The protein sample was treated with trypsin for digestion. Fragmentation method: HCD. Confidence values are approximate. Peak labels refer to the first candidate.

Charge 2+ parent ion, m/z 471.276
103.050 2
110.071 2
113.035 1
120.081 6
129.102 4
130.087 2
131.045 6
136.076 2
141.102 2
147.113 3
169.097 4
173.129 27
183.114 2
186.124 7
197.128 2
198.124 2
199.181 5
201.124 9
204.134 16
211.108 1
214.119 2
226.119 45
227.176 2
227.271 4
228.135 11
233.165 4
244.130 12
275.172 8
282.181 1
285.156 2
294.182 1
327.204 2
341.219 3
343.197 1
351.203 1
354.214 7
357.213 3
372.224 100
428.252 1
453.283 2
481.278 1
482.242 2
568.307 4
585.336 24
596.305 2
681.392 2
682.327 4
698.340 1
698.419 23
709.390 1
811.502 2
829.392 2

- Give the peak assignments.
  a1: 103.05
y1-H2O: 129.10
y1-NH3: 130.09
b1: 131.05
int PA-CO: 141.10
y1: 147.11
int PA: 169.10
y2-H2O: 186.12
int VP: 197.13
int LL-CO: 199.18
y2: 204.13
int NV: 214.12
b2-H2O: 226.12
int LL: 227.18
int LN: 228.14
b2: 244.13
y3: 275.17
int LNV: 327.20
int LLN: 341.22
y4-H2O: 354.21
b3: 357.21
y4: 372.22
y6-NH3: 568.31
y6: 585.34
y7-NH3: 681.39
y7: 698.42
y8: 811.50

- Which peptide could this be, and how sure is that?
  [Carbamyl]-SLLNVPAGK (probable, 90%)

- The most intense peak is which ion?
  Ion y4 is the peak at m/z 372.224: the last 4 residues (PAGK), charge 1+.

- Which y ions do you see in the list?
  y1, y2, y3, y4, y6, y7 and y8.

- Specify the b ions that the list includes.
  b1, b2 and b3.

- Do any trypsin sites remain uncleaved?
  No site was missed.